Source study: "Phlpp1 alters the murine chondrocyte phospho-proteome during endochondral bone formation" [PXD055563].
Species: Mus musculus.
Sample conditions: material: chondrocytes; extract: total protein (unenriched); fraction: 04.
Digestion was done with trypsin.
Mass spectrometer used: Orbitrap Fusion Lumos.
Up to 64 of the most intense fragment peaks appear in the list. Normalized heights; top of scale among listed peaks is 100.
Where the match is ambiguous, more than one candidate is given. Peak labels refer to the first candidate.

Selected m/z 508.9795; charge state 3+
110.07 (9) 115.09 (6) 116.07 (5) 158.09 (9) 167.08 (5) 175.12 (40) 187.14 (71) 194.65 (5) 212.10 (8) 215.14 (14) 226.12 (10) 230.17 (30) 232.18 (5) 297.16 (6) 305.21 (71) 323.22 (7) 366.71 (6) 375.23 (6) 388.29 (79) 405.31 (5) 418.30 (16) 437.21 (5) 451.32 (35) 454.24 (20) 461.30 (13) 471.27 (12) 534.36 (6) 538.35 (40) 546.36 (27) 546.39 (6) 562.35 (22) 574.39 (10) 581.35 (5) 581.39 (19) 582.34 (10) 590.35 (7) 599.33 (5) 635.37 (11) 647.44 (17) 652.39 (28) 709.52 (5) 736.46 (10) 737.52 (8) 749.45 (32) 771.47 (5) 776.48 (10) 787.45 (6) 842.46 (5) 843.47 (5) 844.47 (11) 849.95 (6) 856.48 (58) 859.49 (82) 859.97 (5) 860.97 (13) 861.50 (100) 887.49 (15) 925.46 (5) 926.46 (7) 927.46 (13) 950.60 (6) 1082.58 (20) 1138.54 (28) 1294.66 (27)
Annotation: 451.32 [y1 +K[+304.2071]]; 538.35 [y2 +S]; 652.39 [y3 +N]; 749.45 [y4 +P]; 375.23 [y4^2]; 215.14 [b2 +TL]; 647.44 [b3 +K[+304.2071]]; 776.48 [b4 +E]; 635.37 [y3-NH3]; 366.71 [y4-NH3^2]; 187.14 [a2]; 305.21 [tag ion]
Peptide call: TLK[+304.2071]EPNSK[+304.2071]
Confidence: near certain, 99%
Formula: C55[13C]14H119N13[15N]4O20 | Precursor mass error: -0.1 ppm | Matched intensity: 28% | Backbone bonds with an ion: 6 of 7 | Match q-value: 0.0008 | From protein: Band 4.1-like protein 1 (Epb41l1, Q9Z2H5) | Protein positions: 517-524 | Taxon: Mus musculus | Observed mass: 1523.917 Da